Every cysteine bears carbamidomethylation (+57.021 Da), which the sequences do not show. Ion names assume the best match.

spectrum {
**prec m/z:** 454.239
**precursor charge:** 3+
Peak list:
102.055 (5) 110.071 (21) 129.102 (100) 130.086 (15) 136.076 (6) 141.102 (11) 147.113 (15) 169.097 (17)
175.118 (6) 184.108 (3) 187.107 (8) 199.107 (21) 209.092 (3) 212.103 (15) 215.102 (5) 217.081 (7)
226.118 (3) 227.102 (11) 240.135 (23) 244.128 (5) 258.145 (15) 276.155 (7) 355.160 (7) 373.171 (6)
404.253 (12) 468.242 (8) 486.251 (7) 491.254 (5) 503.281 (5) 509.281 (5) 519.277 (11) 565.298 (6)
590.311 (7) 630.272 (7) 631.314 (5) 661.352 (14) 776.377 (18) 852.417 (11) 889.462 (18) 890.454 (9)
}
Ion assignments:
ion	m/z
y1 +K	147.113
y2 +E	276.155
y3 +K	404.253
y4 +D	519.277
y5 +A	590.311
y6 +A	661.352
y7 +D	776.377
y8 +L	889.462
y9++ +K	509.281
y11++ +DE	631.314
b2 +VD	215.102
y1-H2O	129.102
y1-NH3	130.086
y2-H2O	258.145
a2	187.107
int. DEK-H2O	355.160
int. DEK	373.171
Imm-E	102.055
Putative peptide: VDEKLDAADKEK
P(correct): 99%
Runners-up: n/a
Chemical formula: C57H97N15O23 | Calculated monoisotopic mass: 1359.6882 Da | Bonds covered: 11 of 11 | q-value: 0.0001 | Protein match: Heat shock 70 kDa protein (hsps-1, Q01233) | Location: 557-568 | Organism: Neurospora crassa | Measured neutral mass: 1359.695 Da | Order not fixed by the main ion series: none

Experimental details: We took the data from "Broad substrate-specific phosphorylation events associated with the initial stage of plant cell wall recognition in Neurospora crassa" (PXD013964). The biological material was derived from Neurospora crassa. Recorded for this sample: strain: FGSC 2489; genotype: wild type; medium: Vogel's salts, pre-grown on 2% sucrose; treatment: glucomannodextrins; dose: 2 mM; time: 2 minute. Digestion enzyme: trypsin. For these measurements the instrument was Q Exactive.